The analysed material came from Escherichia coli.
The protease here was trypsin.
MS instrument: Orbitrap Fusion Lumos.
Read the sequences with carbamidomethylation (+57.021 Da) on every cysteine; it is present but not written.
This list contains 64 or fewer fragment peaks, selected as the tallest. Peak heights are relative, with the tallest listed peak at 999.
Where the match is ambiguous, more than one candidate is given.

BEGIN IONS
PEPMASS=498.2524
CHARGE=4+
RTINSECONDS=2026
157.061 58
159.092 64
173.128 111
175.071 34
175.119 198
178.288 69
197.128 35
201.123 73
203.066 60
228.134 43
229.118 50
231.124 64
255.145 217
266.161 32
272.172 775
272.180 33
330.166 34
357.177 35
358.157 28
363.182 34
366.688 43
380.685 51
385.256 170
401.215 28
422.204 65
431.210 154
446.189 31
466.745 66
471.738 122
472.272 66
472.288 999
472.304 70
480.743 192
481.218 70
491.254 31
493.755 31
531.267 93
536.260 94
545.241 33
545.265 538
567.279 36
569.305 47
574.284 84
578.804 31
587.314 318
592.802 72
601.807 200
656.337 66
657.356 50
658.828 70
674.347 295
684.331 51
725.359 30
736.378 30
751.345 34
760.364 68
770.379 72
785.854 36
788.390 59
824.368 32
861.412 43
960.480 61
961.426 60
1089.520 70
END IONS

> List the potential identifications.
1. KHNGHWTVELNSDSIPR | 0.99

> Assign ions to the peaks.
* 159.09 = immonium W
* 173.13 = internal-TV-CO
* 175.07 = internal-SD-CO
* 175.12 = y1
* 201.12 = internal-TV
* 203.07 = internal-SD
* 228.13 = y4-NH3++
* 229.12 = internal-VE
* 255.15 = y2-NH3
* 266.16 = b2
* 272.17 = y2
* 330.17 = internal-TVE
* 357.18 = internal-ELN
* 380.69 = b6++
* 385.26 = y3
* 422.20 = b7-H2O++
* 431.21 = b7++
* 446.19 = internal-HNGH
* 471.74 = b8-H2O++
* 472.29 = y4
* 480.74 = b8++
* 493.76 = prec-H2O++++
* 536.26 = b9-H2O++
* 545.27 = b9++
* 569.31 = y5-H2O
* 574.28 = b5
* 587.31 = y5
* 592.80 = b10-H2O++
* 601.81 = b10++
* 656.34 = y6-H2O
* 658.83 = b11++
* 674.35 = y6
* 751.35 = b13-NH3++
* 760.36 = b6
* 770.38 = y7-H2O
* 788.39 = y7
* 861.41 = b7
* 960.48 = b8
* 1089.52 = b9